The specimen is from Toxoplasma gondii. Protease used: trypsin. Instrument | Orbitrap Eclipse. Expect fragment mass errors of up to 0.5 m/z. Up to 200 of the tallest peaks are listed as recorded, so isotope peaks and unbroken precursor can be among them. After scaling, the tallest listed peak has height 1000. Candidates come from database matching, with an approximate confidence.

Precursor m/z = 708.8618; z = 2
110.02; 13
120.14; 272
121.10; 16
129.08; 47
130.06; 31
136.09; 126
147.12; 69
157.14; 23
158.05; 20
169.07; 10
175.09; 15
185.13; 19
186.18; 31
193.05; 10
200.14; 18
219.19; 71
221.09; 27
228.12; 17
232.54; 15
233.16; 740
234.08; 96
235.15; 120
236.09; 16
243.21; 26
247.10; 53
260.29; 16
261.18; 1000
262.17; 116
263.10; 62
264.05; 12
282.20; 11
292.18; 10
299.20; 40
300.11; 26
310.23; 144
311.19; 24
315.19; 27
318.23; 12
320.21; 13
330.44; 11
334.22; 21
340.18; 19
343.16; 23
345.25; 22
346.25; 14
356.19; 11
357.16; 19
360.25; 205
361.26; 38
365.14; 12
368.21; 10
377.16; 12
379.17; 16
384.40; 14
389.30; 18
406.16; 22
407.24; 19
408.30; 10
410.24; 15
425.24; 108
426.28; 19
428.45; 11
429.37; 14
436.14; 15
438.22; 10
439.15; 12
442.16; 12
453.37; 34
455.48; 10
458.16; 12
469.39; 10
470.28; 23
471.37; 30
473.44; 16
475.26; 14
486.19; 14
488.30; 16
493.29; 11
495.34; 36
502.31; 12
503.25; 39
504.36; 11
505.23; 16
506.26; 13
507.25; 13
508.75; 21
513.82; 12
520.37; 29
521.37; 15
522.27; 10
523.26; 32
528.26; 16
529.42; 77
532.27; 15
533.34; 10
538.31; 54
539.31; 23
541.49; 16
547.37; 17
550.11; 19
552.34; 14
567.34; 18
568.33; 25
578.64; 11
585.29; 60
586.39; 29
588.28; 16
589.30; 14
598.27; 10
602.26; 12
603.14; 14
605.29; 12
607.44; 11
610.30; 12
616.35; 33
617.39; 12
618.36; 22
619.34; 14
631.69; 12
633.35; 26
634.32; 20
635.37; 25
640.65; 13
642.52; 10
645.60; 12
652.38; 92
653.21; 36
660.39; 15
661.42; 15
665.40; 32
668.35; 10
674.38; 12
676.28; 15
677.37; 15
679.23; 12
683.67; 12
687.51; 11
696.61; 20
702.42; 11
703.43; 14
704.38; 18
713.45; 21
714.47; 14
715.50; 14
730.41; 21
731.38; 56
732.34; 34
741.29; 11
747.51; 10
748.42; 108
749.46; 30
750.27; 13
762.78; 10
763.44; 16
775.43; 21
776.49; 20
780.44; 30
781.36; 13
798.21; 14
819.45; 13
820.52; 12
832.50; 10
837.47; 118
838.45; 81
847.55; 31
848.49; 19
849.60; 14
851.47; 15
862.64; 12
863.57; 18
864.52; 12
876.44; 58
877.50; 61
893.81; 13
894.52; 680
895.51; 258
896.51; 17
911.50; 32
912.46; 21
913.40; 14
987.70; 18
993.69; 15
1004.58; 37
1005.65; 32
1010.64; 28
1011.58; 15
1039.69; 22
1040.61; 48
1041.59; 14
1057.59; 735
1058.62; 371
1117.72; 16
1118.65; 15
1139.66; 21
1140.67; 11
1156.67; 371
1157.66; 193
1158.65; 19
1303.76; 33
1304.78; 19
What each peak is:
mz,ion
147.12,y1 +K
310.23,y2 +Y
425.24,y3 +D
538.31,y4 +L
652.38,y5 +N
780.44,y6 +Q
837.47,y7 +G
894.52,y8 +G
1057.59,y9 +Y
529.42,y9++
1156.67,y10 +V
1303.76,y11 +F
261.18,b2 +LF
360.25,b3 +V
523.26,b4 +Y
129.08,y1-H2O
635.37,y5-NH3
876.44,y8-H2O
877.50,y8-NH3
1040.61,y9-NH3
1139.66,y10-NH3
243.21,b2-H2O
748.42,b7-NH3
233.16,a2
495.34,a4
120.14,Imm-F
136.09,Imm-Y
361.26,b3 isotope
426.28,y3 isotope
539.31,y4 isotope
653.21,y5 isotope
749.46,b7-NH3 isotope
781.36,y6 isotope
838.45,y7 isotope
895.51,y8 isotope
1041.59,y9-NH3 isotope
1058.62,y9 isotope
1140.67,y10-NH3 isotope
1157.66,y10 isotope
1304.78,y11 isotope
Leading candidate: LFVYGGQNLDYK 99%
Molecular formula: C67H97N15O19; Calculated monoisotopic mass: 1415.7085 Da; Intensity explained: 67%; Cleavages seen: 11 of 11; Protein: Kelch repeat and K+ channel tetramerisation domain containing protein (TGME49_262150, S8F4L7); Location: 584-595; Taxon: Toxoplasma gondii; Order not fixed by the main ion series: none